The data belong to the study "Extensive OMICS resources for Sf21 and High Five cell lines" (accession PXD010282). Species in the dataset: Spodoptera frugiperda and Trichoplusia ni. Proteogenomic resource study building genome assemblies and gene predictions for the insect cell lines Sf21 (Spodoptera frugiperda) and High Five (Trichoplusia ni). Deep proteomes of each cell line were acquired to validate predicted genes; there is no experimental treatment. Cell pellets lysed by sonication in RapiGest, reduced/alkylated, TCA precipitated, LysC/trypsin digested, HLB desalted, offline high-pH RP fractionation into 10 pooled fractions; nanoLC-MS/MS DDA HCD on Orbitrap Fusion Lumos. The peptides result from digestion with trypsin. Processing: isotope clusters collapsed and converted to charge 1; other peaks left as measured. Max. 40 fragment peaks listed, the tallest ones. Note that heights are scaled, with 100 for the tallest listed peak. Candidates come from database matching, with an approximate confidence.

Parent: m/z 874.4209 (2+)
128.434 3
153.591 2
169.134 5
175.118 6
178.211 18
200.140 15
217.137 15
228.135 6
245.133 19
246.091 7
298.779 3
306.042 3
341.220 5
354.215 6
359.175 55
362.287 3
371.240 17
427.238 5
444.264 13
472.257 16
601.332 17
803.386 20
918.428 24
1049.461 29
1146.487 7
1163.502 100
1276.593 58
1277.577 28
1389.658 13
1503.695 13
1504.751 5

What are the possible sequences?
LMNIINMDSDTEPVR
Posterior probability: 99%
Alternatives: -

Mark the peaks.
1163.502,y10
1276.593,y11
359.175,b3
1049.461,y9
918.428,y8
803.386,y7
245.133,b2
601.332,y5
371.240,y3
472.257,b4
200.140,int(NI-CO)
217.137,a2
444.264,a4
1503.695,y13
1389.658,y12
246.091,int(MN)
1146.487,y10-NH3
175.118,y1
354.215,y3-NH3
228.135,int(NI)
341.220,int(NII)

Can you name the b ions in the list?
b2, b3 and b4.